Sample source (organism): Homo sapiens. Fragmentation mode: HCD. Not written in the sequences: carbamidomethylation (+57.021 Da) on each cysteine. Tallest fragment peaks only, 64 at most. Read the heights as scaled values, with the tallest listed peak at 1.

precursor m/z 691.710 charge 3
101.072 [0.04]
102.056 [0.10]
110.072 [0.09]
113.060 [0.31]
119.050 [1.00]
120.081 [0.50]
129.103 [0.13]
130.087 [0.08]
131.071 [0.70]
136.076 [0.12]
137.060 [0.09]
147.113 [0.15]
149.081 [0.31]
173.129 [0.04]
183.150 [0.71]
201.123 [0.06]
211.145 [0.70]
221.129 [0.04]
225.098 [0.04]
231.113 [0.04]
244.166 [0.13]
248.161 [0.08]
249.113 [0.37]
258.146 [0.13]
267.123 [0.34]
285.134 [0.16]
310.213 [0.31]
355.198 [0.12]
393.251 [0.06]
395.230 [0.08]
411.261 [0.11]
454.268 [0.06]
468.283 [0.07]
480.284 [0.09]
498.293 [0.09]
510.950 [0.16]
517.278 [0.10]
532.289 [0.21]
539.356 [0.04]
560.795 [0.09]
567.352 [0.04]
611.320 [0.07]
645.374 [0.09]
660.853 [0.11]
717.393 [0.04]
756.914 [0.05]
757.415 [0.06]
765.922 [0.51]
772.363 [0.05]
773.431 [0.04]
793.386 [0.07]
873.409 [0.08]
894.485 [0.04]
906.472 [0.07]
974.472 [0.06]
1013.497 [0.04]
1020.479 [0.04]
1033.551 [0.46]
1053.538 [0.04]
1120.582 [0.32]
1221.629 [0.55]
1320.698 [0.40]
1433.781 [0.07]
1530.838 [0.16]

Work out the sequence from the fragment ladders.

The 3+ precursor at m/z 691.710 corresponds to a neutral mass of 2072.108 Da.

From a start of water plus a proton (19.018), the y ions read from the C-terminal end:
y1 147.113: +128.095 = K
y2 248.161: +101.048 = T
y3 395.230: +147.069 = F
y4 532.289: +137.059 = H
y5 645.374: +113.085 = L/I
y6 773.431: +128.057 = Q
y8 1033.551: +260.120 = maybe L/I + M(+15.99), or P + Y; order not shown
y9 1120.582: +87.031 = S
y10 1221.629: +101.047 = T
y11 1320.698: +99.069 = V
y12 1433.781: +113.083 = L/I
y13 1530.838: +97.057 = P
Interval from the last y ion to the full peptide (MH+): 542.28 = a stretch that the mass alone does not identify

These singly charged ions give only part of the sequence: {542.28}PLVTS{260.120}QLHFTK. Any L could be I.

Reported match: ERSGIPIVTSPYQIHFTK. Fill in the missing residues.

ERSGI weighs 542.281, for the gap of 542.28.
PY weighs 260.116, for the gap of 260.120.
Calculated mass 2072.105 Da; observed 2072.108 Da.

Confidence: 99%
Fragment matches:
- Imm-Q, 101.072
- a1, 102.056
- Imm-H, 110.072
- Imm-F, 120.081
- y1-18, 129.103
- y1-17, 130.087
- Imm-Y, 136.076
- y1, 147.113
- y2, 248.161
- internal SGI, 258.146
- internal PIV, 310.213
- internal SGIP, 355.198
- y3, 395.230
- internal PIVT, 411.261
- internal PIVTS, 498.293
- y8(2+), 517.278
- y4, 532.289
- y9(2+), 560.795
- y10(2+), 611.320
- y5, 645.374
- y11(2+), 660.853
- y12(2+), 717.393
- y13-18(2+), 756.914
- y13-17(2+), 757.415
- y13(2+), 765.922
- y6, 773.431
- y16(2+), 894.485
- y8, 1033.551
- y9, 1120.582
- y10, 1221.629
- y11, 1320.698
- y12, 1433.781
- y13, 1530.838